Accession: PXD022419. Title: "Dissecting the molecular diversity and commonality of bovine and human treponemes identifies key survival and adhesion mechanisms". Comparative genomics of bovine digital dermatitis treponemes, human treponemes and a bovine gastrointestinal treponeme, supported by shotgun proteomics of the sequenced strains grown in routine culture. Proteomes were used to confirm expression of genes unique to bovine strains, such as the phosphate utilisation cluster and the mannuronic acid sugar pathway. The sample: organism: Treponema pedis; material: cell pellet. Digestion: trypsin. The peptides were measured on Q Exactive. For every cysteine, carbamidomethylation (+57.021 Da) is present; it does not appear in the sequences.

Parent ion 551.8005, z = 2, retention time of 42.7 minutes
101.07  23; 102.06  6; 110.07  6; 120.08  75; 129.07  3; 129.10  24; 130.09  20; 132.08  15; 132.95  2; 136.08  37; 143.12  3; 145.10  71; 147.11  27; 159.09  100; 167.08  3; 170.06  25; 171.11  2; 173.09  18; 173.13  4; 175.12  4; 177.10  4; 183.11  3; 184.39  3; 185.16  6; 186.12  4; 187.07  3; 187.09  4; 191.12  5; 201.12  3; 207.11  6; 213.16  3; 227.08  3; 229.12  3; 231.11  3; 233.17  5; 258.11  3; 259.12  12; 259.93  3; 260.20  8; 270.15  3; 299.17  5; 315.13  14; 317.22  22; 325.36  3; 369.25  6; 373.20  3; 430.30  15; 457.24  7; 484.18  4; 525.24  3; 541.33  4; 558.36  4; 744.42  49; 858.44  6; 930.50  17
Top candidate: TAWGEQIGLK, firm
Mods: none
Molecular formula: C50H79N13O15
Calculated mass: 1101.5819 Da
Share of listed intensity explained: 62%
Bond coverage: 7 of 9
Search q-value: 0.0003
Neutral mass: 1101.586 Da
Ions assigned: Imm-Q = 101.07 | Imm-E = 102.06 | y1-H2O+ = 129.10 | y1-NH3+ = 130.09 | int(IG-CO) = 143.12 | a2+ = 145.10 | y1+ = 147.11 | Imm-W = 159.09 | int(IG) = 171.11 | b2+ = 173.09 | int(GE) = 187.07 | int(EQ) = 258.11 | y2+ = 260.20 | int(QIG) = 299.17 | int(GEQ) = 315.13 | y3+ = 317.22 | y4+ = 430.30 | y8-NH3++ = 457.24 | y5-NH3+ = 541.33 | y5+ = 558.36 | y7+ = 744.42 | y8+ = 930.50